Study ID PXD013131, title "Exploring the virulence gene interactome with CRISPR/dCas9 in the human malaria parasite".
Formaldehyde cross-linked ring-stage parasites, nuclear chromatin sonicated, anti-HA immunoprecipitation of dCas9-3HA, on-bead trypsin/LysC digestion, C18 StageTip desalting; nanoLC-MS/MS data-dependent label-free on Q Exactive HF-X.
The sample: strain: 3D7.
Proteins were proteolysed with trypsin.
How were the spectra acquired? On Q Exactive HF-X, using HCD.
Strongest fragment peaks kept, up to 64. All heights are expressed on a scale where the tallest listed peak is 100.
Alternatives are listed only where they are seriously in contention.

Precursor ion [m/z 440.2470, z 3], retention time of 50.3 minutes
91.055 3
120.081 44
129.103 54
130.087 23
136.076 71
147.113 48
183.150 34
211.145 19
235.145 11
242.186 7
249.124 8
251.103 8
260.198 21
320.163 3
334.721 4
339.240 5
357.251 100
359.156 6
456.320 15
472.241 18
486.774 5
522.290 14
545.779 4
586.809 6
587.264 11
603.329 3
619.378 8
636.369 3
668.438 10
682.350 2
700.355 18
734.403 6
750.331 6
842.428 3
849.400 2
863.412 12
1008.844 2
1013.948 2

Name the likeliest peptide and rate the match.
IKDDLDYVPLK
Certainty: almost certain

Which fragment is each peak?
| m/z | ion |
|---|---|
| 147.11 | y(1) |
| 260.20 | y(2) |
| 357.25 | y(3) |
| 456.32 | y(4) |
| 619.38 | y(5) |
| 734.40 | y(6) |
| 603.33 | y(10)++ |
| 242.19 | b(2) |
| 472.24 | b(4) |
| 700.36 | b(6) |
| 863.41 | b(7) |
| 586.81 | b(10)++ |
| 129.10 | y(1)-H2O |
| 130.09 | y(1)-NH3 |
| 339.24 | y(3)-H2O |
| 682.35 | b(6)-H2O |
| 183.15 | internal PL-CO |
| 211.15 | internal PL |
| 359.16 | internal KDD |
| 136.08 | Y immonium |

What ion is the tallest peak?
That's y(3) at m/z 357.251, in other words the last 3 residues (PLK), charge 1+.

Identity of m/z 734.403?
m/z: 734.403 | Ion: y(6) | Description: the last 6 residues (DYVPLK), charge 1+

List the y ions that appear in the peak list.
y1, y2, y3, y4, y5, y6 and y10.